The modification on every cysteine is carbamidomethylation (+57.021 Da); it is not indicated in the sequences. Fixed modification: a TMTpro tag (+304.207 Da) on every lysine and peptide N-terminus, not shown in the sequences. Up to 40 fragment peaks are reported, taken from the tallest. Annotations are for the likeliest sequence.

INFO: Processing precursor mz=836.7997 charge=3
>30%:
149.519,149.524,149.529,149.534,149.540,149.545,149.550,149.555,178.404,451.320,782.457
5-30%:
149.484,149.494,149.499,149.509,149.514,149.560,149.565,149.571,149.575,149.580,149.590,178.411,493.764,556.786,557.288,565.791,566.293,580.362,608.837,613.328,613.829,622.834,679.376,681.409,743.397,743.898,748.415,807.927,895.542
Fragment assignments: 451.32 (y1 +K), 580.36 (y2 +E), 681.41 (y3 +T), 782.46 (y4 +T), 895.54 (y5 +L), 748.42 (b4), 493.76 (b6++ +HT), 565.79 (b8++ +GS), 743.40 (b11++ +LIE), 556.79 (b8-H2O++), 613.33 (b9-H2O++), 557.29 (b8-H2O++ M+1), 566.29 (b8++ M+1), 613.83 (b9-H2O++ M+1), 743.90 (b11++ M+1)
Top hit: NVETHTGSLIEQLTTEK
Reliability: 99%
Intensity explained: 31%
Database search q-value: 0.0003
Protein match: Transcriptional repressor NF-X1 (NFX1, Q12986)
Protein positions: 339-355
Protein's organism: Homo sapiens
Stretches of unproven order: N1-T4, H5-T6, G7-S8, L9-E11

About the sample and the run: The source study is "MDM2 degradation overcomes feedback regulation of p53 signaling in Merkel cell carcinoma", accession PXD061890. Sample origin: Homo sapiens. Proteins were proteolysed with trypsin. These are HCD spectra acquired on Orbitrap Fusion Lumos.